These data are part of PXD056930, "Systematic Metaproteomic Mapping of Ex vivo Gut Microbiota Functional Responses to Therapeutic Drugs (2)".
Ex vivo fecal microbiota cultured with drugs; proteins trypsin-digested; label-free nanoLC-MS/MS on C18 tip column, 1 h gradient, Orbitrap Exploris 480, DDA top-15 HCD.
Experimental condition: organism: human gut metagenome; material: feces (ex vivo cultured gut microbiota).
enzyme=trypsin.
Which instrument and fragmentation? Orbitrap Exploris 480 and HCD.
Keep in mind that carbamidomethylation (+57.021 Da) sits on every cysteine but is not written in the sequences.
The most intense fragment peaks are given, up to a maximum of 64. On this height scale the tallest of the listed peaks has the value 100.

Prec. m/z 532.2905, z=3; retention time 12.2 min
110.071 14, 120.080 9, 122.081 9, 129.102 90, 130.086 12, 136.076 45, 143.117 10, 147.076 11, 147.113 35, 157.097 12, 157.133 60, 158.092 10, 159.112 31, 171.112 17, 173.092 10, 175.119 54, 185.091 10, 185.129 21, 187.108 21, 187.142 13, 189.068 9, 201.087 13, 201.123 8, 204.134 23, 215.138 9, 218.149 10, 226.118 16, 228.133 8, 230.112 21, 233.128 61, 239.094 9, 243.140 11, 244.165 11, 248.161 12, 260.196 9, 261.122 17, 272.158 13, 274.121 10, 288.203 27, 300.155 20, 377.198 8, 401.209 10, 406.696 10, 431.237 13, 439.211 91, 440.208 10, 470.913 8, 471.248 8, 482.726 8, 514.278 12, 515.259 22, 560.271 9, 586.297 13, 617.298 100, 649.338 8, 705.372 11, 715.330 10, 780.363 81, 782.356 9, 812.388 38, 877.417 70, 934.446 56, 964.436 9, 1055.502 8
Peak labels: 157.133: a2, 175.119: y1, 812.388: y7, 515.259: y4, 185.129: b2, 586.297: y5, 401.209: y3, 158.092: y1-17, 715.330: y6, 406.696: y7(2+), 1055.502: y9, 471.248: y12(3+) M+1, 470.913: y12(3+)
Putative peptide: AINKIDKPEANPER
How sure: almost certain
Chemical formula: C68H115N21O23 | Calculated monoisotopic mass: 1593.8475 Da | Precursor error: +1.4 ppm | Explained intensity: 19% | Order taken from the database: A1-I2, N3-I5, D6-K7, P12-E13